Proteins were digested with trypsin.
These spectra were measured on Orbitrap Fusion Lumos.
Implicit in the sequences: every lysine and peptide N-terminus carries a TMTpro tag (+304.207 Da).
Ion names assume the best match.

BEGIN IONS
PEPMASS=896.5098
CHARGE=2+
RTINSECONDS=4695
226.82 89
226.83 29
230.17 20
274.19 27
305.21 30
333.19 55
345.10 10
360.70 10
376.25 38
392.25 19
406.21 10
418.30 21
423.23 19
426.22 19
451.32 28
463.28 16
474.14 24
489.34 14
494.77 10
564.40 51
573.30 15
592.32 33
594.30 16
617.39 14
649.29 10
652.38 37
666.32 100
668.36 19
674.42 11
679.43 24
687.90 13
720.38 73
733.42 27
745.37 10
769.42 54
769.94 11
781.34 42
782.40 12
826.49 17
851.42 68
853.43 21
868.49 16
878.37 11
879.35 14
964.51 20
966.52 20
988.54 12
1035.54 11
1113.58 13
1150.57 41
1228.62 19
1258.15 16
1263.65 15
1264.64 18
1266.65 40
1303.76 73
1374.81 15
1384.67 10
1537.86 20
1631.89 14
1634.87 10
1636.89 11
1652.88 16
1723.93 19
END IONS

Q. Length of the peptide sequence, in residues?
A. The peptide is 10 residues long.

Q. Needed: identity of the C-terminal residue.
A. Lysine [K].

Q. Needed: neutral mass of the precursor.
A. Using (m/z − 1.00728) × 2, the mass is 1791.005 Da.

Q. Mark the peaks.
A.
y1	451.32
y2	564.40
y3	679.43
y4	826.49
b1	376.25
b3	668.36
b4	782.40
b5	853.43
b6	966.52
b7	1113.58
b8	1228.62
intact tag	305.21

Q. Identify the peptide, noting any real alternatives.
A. AYENALFN(deam)LK
Match confidence: 99%

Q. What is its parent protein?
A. Large ribosomal subunit protein bL25 (rplY, Q6MJR4), residues 55 to 64.

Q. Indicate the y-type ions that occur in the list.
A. y1, y2, y3 and y4.